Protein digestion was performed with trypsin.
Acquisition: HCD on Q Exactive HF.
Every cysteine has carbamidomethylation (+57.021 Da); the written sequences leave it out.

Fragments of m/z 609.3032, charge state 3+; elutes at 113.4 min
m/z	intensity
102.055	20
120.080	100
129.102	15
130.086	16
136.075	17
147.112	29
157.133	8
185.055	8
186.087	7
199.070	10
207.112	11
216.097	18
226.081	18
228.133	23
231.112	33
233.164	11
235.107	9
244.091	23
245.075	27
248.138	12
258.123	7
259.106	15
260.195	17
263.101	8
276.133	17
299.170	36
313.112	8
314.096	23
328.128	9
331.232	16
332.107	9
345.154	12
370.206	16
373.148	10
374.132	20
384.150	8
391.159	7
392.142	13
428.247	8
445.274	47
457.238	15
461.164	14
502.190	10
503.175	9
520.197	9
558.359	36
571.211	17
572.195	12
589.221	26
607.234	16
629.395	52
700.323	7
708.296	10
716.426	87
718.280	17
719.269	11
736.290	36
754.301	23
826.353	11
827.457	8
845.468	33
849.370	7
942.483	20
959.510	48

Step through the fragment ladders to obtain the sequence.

Charge 3+ and m/z 609.3032 put the neutral mass of the precursor at 1824.888 Da.

We read the y series from the C-terminus, starting from water plus a proton (19.018):
y1 147.112: +128.094 = K
y2 260.195: +113.083 = L/I
y3 331.232: +71.037 = A
y4 445.274: +114.042 = N
y5 558.359: +113.085 = L/I
y6 629.395: +71.036 = A
y7 716.426: +87.031 = S
y8 845.468: +129.042 = E
y9 959.510: +114.042 = N
Final y -> MH+: 866.39 = unidentified residues

From a start of one proton (1.007), the b ions read from the N-terminal end:
b2 276.133: +275.126 = a gap that could be F + Q, or K + M(+15.99)
b3 391.159: +115.026 = D
b4 520.197: +129.038 = E
b5 607.234: +87.037 = S
b6 754.301: +147.067 = F

Across the two ladders, b 754.301 to the complement of y 959.510: 113.09 = L/I

These steps get as far as (275.126 Da)DESFLNESALNALK, leaving the gaps open. Read L as L or I.

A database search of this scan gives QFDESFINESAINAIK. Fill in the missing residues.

275.126 Da is QF, whose residues add up to 275.127.
Its calculated mass is 1824.889 Da, and the precursor gives 1824.888.

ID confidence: 99%
Fragment annotation:
120.080,Imm-F
716.426,y7
629.395,y6
959.510,y9
445.274,y4
299.170,internal-AIN
558.359,y5
736.290,b6-H2O
845.468,y8
147.112,y1
245.075,internal-DE
589.221,b5-H2O
314.096,internal-DES-H2O
228.133,internal-IN
754.301,b6
244.091,internal-NE
942.483,y9-NH3
374.132,b3-NH3
102.055,Imm-E
216.097,internal-NE-CO
226.081,internal-NE-H2O
276.133,b2
260.195,y2
607.234,b5
331.232,y3
130.086,y1-NH3
370.206,internal-AINA
129.102,y1-H2O
259.106,b2-NH3
392.142,internal-FDE
248.138,a2
207.112,internal-SF-CO
502.190,b4-H2O
373.148,b3-H2O
332.107,internal-DES
235.107,internal-SF
520.197,b4
503.175,b4-NH3
428.247,y4-NH3
263.101,internal-FD
827.457,y8-H2O
391.159,b3
258.123,b2-H2O
849.370,b7-H2O
186.087,internal-NA